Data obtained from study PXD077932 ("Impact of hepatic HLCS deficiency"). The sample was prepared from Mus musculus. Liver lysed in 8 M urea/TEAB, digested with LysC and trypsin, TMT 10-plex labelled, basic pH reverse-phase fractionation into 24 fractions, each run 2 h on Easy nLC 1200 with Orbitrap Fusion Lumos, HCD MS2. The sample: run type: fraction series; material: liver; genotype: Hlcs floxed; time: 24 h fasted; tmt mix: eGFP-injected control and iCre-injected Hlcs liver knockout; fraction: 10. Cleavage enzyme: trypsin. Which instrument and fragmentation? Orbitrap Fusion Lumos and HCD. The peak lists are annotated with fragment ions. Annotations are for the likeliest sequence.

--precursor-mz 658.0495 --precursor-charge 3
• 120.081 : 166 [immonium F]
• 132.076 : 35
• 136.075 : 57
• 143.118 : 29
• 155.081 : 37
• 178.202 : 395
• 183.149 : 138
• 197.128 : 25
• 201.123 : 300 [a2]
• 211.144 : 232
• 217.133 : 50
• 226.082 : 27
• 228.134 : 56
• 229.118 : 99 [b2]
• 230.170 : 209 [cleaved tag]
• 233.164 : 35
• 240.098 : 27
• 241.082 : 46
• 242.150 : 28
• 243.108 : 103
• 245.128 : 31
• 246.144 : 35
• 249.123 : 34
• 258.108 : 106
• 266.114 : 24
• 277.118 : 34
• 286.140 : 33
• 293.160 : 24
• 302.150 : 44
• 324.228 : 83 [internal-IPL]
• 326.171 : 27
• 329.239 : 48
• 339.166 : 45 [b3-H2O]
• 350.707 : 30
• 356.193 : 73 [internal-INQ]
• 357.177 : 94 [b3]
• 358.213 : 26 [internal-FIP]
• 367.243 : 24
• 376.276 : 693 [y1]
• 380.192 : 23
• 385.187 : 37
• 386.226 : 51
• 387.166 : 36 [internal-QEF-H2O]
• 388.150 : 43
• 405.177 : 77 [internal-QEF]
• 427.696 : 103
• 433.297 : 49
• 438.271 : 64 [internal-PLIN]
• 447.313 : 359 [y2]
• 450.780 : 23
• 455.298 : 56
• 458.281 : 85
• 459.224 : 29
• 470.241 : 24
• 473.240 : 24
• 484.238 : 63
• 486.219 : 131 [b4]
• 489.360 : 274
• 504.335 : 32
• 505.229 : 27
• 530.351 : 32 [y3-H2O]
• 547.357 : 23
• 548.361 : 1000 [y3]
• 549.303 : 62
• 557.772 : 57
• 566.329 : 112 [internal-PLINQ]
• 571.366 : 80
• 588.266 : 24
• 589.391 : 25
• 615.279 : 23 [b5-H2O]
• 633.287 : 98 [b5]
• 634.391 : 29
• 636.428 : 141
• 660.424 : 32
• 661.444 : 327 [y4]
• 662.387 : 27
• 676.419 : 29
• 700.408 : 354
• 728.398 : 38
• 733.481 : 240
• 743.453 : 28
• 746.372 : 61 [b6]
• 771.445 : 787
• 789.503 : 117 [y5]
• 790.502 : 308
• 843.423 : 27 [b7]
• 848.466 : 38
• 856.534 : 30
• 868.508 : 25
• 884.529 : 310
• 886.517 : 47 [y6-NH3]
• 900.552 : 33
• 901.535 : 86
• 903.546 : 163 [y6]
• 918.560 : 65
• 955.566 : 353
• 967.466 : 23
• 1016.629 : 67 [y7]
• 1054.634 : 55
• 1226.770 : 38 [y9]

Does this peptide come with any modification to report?
Reportable modification: yes; a TMT 6/10/11-plex tag on K15.

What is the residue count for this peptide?
15 residues long.

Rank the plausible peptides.
DLQEFIPLINQITAK[+229.1629]
Reliability: 0.99

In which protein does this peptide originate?
Exportin-T (Xpot, Q9CRT8), residues 739 to 753.

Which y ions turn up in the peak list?
y1, y2, y3, y4, y5, y6, y7 and y9.